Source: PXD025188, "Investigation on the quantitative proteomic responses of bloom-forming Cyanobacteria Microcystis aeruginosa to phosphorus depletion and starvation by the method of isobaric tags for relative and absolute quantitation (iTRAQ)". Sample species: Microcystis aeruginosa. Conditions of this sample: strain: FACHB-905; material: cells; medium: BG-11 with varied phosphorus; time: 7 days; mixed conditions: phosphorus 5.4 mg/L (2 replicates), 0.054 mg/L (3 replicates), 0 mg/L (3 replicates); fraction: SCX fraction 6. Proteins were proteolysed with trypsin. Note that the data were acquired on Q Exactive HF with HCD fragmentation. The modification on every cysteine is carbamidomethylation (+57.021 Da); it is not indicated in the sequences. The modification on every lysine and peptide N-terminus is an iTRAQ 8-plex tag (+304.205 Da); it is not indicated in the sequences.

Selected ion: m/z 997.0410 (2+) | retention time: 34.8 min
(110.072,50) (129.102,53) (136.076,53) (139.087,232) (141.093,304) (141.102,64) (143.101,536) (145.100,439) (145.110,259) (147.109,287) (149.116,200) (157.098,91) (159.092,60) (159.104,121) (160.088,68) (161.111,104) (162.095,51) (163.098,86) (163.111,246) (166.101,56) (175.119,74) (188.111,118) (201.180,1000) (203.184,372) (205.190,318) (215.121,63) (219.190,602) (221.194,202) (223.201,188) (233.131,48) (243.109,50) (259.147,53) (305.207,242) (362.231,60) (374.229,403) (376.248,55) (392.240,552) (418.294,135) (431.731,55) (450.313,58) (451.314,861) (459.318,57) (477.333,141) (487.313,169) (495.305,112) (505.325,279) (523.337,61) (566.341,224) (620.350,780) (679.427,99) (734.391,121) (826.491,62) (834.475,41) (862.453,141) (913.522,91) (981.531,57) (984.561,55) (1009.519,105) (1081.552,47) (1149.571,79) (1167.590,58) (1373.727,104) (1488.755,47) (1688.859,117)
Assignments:
392.240,b1
451.314,y1
477.333,a2
487.313,b2-H2O
505.325,b2
566.341,y2
620.350,b3
679.427,y3
734.391,b4
826.491,y4
862.453,b5
913.522,y5
984.561,y6
1009.519,b6
1149.571,b8-H2O
1167.590,b8
1373.727,y9
1488.755,y10
Ranking:
1. SLN(+0.98)NQFASFIDK, 99%
Elemental formula: C76[13C]14H141N21[15N]2O27
Theoretical neutral mass: 1992.0778 Da
Intensity explained: 33%
Cleavages seen: 11 of 11
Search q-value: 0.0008
From protein: Keratin, type II cytoskeletal 1 (KRT1, P04264)
Organism: Homo sapiens
Measured neutral mass: 1992.067 Da